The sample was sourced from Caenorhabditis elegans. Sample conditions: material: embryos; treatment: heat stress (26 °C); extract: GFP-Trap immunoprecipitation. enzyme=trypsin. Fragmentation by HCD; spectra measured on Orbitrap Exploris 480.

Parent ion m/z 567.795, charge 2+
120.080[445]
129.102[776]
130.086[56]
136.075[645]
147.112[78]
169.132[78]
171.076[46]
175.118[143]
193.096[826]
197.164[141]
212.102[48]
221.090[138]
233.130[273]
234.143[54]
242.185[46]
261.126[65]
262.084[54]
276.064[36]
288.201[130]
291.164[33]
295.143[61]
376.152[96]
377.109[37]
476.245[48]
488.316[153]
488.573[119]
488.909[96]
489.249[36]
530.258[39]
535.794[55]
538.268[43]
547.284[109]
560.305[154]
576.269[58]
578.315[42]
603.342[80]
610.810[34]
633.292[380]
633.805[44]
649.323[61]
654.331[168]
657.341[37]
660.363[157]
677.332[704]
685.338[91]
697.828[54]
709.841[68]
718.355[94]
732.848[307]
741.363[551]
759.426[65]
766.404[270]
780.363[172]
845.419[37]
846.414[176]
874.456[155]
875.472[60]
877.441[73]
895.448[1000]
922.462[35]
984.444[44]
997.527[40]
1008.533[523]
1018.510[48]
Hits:
1) M(ox)IDVLAANSGK (90%)
Molecular formula: C47H83N13O17S; Theoretical neutral mass: 1133.5751 Da; Bond coverage: 7 of 10; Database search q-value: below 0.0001; Species: Caenorhabditis elegans; Measured neutral mass: 1133.575 Da; Order not shown by the fragments: M1-I2, A7-N8, S9-G10
Ion assignments: 147.112 = y1+, 291.164 = y3+, 476.245 = y5+, 547.284 = y6+, 660.363 = y7+, 759.426 = y8+, 874.456 = y9+, 261.126 = b2+, 376.152 = b3+, 129.102 = y1-H2O+, 130.086 = y1-NH3+, 530.258 = y6-NH3+, 233.130 = a2+, 535.794 = parent-CH4SO++